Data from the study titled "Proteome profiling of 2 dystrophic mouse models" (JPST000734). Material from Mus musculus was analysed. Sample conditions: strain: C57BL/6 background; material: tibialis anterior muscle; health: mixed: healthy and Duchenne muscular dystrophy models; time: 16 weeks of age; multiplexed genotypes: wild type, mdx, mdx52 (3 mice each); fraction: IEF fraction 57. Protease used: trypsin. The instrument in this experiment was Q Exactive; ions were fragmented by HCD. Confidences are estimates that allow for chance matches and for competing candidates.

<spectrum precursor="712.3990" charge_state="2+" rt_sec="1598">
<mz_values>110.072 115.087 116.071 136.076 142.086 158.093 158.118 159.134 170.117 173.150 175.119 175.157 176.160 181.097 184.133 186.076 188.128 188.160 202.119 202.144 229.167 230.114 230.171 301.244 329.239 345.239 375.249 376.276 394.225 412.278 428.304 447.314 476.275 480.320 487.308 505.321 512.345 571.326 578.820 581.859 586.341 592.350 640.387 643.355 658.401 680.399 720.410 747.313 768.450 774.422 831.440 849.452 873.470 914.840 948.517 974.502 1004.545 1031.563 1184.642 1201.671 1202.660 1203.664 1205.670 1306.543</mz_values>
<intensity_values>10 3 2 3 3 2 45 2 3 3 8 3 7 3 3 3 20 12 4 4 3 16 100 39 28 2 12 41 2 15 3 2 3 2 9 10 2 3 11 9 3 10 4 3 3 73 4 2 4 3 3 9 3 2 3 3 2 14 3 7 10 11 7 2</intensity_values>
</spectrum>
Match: [TMT6plex]-VM[Oxidation]VEQSEK[TMT6plex] - almost certain
PTMs: a TMT 6/10/11-plex tag on the N-terminus, oxidation on M2 and a TMT 6/10/11-plex tag on K8
Chemical formula: C55[13C]8H108N12[15N]2O20S
Calculated monoisotopic mass: 1422.7794 Da
Backbone bonds with an ion: 7 of 7
Protein match: F-box DNA helicase 1 (Fbh1, Q8K2I9)
Interpreted peaks: 376.276 -> y1 | 505.321 -> y2 | 592.350 -> y3 | 720.410 -> y4 | 849.452 -> y5 | 948.517 -> y6 | 329.239 -> b1 | 476.275 -> b2 | 487.308 -> y2-H2O | 831.440 -> y5-H2O | 1031.563 -> y7-CH4SO | 412.278 -> b2-CH4SO | 640.387 -> b4-CH4SO | 768.450 -> b5-CH4SO | 301.244 -> a1 | 680.399 -> precursor-CH4SO 2+ | 230.171 -> intact tag